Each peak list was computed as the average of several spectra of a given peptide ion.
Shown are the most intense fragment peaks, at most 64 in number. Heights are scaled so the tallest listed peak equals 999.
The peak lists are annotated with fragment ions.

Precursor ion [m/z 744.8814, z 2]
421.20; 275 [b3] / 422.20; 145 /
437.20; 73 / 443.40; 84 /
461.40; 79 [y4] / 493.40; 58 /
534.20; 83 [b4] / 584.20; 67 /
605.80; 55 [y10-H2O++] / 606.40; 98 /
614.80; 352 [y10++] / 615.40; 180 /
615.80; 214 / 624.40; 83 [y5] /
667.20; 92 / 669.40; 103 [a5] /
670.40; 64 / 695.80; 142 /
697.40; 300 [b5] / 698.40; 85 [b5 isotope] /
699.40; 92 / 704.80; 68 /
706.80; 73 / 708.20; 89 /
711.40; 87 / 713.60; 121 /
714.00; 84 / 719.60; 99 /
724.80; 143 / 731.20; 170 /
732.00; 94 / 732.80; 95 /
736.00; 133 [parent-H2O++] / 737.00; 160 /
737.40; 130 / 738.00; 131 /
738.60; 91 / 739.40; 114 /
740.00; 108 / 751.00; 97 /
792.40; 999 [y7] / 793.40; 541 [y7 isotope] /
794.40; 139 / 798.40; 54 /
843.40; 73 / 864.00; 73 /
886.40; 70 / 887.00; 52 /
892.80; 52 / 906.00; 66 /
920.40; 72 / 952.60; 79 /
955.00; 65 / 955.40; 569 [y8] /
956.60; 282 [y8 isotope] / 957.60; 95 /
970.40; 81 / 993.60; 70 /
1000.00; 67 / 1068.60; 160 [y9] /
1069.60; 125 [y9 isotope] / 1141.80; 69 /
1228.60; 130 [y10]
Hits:
- FLC(+57.02)IYPAYINSK [99%]
Modified residues: carbamidomethylation on C3; Molecular formula: C71H105N15O18S; Theoretical neutral mass: 1487.7483 Da; Explained intensity: 50%; Residues whose order the peaks leave open: F1-L2, P6-A7, I9-K12

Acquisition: Organism of origin: Danio rerio. The method of fragmentation was CID. Fragment masses are of low resolution, good to about 0.5 m/z.